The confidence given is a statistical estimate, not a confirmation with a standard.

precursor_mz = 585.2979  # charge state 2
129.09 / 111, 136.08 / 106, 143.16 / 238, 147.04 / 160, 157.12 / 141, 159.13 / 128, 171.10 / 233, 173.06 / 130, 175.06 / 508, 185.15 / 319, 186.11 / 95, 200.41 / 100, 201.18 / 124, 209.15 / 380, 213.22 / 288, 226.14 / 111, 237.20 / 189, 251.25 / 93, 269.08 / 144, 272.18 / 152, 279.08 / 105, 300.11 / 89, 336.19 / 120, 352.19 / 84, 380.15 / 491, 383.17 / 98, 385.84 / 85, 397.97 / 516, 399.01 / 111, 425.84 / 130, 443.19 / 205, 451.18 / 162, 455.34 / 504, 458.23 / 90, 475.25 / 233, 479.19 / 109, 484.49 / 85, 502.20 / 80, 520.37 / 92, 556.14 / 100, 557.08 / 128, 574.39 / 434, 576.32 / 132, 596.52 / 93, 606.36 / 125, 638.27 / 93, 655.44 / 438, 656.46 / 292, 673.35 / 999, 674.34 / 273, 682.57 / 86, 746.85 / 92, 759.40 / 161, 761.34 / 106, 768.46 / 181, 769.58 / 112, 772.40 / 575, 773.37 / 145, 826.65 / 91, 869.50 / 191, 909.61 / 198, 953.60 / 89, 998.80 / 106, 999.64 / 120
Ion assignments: y1 +R at 175.06, y3 +WN at 475.25, y4 +V at 574.39, y5 +V at 673.35, y6 +V at 772.40, y7 +H at 909.61, y7²⁺ at 455.34, b3 +EMH at 397.97, y1-H2O at 157.12, y3-NH3 at 458.23, b3-H2O at 380.15, b4-H2O at 479.19, parent-H2O²⁺ at 576.32, W immonium at 159.13, b3 isotope at 399.01, y5 isotope at 674.34, y6 isotope at 773.37
Shortlist: {"EMHVVVWNR": "99%"}
Modifications: none; Elemental formula: C52H80N16O13S; Calculated monoisotopic mass: 1168.5811 Da; Precursor mass error: +0.1 ppm; Intensity explained: 45%; Bonds covered: 6 of 8; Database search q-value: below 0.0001; Precursor neutral mass: 1168.581 Da; Stretches of unproven order: E1-M2, W7-N8

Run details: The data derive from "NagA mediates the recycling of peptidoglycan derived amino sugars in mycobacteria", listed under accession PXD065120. The sample was prepared from Mycolicibacterium smegmatis. Conditions of this sample: material: whole cells; medium: Middlebrook 7H9; time: mid-exponential phase (OD600 0.8); genotype: wild type. The digesting enzyme was trypsin. Recorded on Orbitrap Fusion. Fragment masses are of low resolution, good to about 0.5 m/z.